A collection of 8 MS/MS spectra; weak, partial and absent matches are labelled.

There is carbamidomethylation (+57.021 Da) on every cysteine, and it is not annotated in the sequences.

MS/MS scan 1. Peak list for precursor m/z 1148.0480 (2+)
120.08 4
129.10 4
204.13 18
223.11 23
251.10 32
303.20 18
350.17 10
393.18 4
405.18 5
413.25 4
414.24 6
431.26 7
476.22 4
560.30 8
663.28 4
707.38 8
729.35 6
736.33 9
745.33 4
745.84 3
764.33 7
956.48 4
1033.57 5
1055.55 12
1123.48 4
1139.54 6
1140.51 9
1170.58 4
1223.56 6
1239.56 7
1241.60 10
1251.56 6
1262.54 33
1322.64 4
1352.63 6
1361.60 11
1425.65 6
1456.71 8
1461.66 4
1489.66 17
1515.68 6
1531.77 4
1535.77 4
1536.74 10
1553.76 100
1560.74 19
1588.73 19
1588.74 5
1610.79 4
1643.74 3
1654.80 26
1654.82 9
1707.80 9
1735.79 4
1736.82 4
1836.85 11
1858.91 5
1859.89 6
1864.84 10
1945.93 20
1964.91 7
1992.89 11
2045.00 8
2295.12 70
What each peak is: Imm-F = 120.08, y1-18 = 129.10, y2 = 204.13, a2 = 223.11, b2 = 251.10, y3 = 303.20, b3 = 350.17, internal SGFT = 393.18, internal FEQ = 405.18, y4-18 = 413.25, y4-17 = 414.24, y4 = 431.26, b5-18 = 476.22, y5 = 560.30, y6 = 707.38, y9 = 1033.57, precursor-17^2+ = 1139.54, y10 = 1170.58, b12 = 1262.54, b13 = 1361.60, y13 = 1456.71, a14 = 1461.66, b14 = 1489.66, y14-17 = 1536.74, y14 = 1553.76, a15 = 1560.74, b15 = 1588.73, y15 = 1654.80, a16 = 1707.80, b16 = 1735.79, a17 = 1836.85, y17 = 1858.91, b17 = 1864.84, y18 = 1945.93, a18 = 1964.91, b18 = 1992.89, y19 = 2045.00
What it could be:
- SYVSGFTPSQADVQVFEQVGK and a sodium ion in place of a proton (+21.982 Da), position not fixed by the fragments (confidence 90%)

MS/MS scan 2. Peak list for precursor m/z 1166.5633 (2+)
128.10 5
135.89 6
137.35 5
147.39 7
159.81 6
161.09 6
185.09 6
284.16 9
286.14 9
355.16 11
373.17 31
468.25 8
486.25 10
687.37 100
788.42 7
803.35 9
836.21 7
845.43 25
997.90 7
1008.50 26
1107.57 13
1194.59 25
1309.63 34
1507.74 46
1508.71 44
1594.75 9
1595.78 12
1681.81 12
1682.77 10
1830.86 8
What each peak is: b2-18 = 185.09, b3-18 = 286.14, b4-18 = 373.17, b5-18 = 486.25, y6 = 687.37, y7 = 788.42, y8 = 845.43, y9 = 1008.50, y10 = 1107.57, y11 = 1194.59, y12 = 1309.63, y14 = 1507.74, y15 = 1594.75, y16 = 1681.81
What it could be:
- TTTSIFSSPTN[Deamidated]SVYGTPSNLEK (confidence 90%)
Molecular formula: C101H158N24O39
Error: +0.1 ppm
Cleavages seen: 10 of 21

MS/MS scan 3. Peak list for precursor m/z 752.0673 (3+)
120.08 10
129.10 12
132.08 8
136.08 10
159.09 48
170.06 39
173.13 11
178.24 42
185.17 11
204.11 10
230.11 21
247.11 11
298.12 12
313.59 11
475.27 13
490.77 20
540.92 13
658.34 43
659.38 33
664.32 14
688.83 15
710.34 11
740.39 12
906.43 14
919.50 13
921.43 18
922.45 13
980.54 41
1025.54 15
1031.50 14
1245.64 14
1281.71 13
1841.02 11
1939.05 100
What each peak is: Imm-F = 120.08, y1-18 = 129.10, Imm-W = 159.09, internal QT = 230.11, b2-17 = 298.12, y9^2+ = 490.77, y6 = 658.34, y16^2+ = 919.50, y9 = 980.54, b17^2+ = 1025.54, y17 = 1939.05
What it could be:
- WQTVVRPQMFPPKPEDLGK isolated at M+1 (confidence 90%)
Molecular formula: C104H161N27O27S
Cleavages seen: 5 of 18

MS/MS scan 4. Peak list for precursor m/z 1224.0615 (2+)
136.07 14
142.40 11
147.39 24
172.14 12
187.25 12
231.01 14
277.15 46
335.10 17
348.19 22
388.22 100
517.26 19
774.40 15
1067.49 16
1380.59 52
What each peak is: Imm-Y = 136.07, b2 = 277.15, b3 = 348.19, y4 = 388.22, y5 = 517.26, y7 = 774.40, y12 = 1380.59
What it could be:
- YLAVDSFGNVTCESEEKEPGSK isolated at M+1 (confidence 90%)
Molecular formula: C104H160N26O40S
Cleavages seen: 6 of 21

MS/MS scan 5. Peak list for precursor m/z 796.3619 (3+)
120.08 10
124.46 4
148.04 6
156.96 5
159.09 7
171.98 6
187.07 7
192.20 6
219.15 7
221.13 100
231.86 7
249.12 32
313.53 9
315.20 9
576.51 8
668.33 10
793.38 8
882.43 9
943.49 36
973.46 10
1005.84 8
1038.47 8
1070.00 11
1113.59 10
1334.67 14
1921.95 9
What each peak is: Imm-F = 120.08, a2 = 221.13, b2 = 249.12, y3 = 315.20, y8 = 943.49, y10 = 1113.59
What it could be:
- TFEM[Oxidation]DIMEEMGIEEDRVPAK isolated at M+1 (confidence 20%)
- TFEMDIMEEM[Oxidation]GIEEDRVPAK isolated at M+1 (confidence 20%)
- TFEMDIM[Oxidation]EEMGIEEDRVPAK isolated at M+1 (confidence 20%)

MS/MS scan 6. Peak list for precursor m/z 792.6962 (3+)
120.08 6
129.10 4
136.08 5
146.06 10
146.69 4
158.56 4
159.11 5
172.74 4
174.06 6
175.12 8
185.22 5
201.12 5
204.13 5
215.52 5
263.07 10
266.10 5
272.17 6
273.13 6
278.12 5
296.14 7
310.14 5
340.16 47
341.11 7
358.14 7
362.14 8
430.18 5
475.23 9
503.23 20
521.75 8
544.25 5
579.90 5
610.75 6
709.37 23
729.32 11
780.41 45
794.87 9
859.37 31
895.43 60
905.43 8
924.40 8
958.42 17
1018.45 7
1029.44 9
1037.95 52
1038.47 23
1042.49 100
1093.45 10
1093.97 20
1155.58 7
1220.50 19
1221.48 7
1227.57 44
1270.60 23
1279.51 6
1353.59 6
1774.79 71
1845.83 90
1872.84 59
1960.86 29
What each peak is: Imm-F = 120.08, y1-18 = 129.10, Imm-Y = 136.08, y2 = 204.13, internal M[Oxidation]D = 263.07, b3 = 340.16, internal DVM[Oxidation] = 362.14, b8^2+ = 430.18, a4 = 475.23, b4 = 503.23, y9^2+ = 521.75, b11^2+ = 610.75, y6 = 709.37, y7 = 780.41, b8 = 859.37, y8 = 895.43, b9 = 958.42, y18^2+ = 1018.45, y9 = 1042.49, y10 = 1155.58, b11 = 1220.50, y11 = 1270.60, y17 = 1872.84
What it could be:
- TTHYPSGDVM[Oxidation]DIFDAADRYGK isolated at M+1 (confidence 99%)
Molecular formula: C103H151N27O36S
Cleavages seen: 11 of 20

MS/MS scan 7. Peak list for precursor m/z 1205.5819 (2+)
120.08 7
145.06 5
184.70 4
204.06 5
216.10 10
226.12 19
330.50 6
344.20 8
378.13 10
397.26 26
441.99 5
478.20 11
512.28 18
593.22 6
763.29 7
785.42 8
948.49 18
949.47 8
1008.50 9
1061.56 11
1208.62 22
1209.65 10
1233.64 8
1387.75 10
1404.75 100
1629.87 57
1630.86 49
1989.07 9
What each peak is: Imm-F = 120.08, b2 = 145.06, b3 = 216.10, internal PQ = 226.12, internal PVF = 344.20, internal FDD = 378.13, y3 = 397.26, b5 = 478.20, y4 = 512.28, b6 = 593.22, b8-18 = 763.29, y7 = 785.42, y9 = 1061.56, y10 = 1208.62, y12 = 1404.75, y14 = 1629.87
What it could be:
- SGAFDDSTPQPVFIYTTAN[Deamidated]HIK (confidence 99%)
Molecular formula: C109H160N26O36
Error: +0.2 ppm
Cleavages seen: 11 of 21

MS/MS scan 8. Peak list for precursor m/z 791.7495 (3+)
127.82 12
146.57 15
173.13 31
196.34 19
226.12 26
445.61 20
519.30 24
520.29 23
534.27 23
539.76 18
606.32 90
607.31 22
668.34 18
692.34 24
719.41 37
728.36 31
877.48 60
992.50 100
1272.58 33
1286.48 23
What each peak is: a2 = 173.13, internal PQ = 226.12, y5 = 519.30, y6 = 606.32, y7 = 719.41, y9 = 877.48, y10 = 992.50
What it could be:
- SLPQGTDKTPEILDSALSGLSSR isolated at M+1 (confidence 60%)

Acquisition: Species listed for the study: Spodoptera frugiperda and Trichoplusia ni. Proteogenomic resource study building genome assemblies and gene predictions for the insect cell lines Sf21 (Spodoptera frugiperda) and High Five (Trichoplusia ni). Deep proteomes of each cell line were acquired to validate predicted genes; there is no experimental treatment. enzyme=trypsin. Note that fragments of known charge are reported as if singly charged.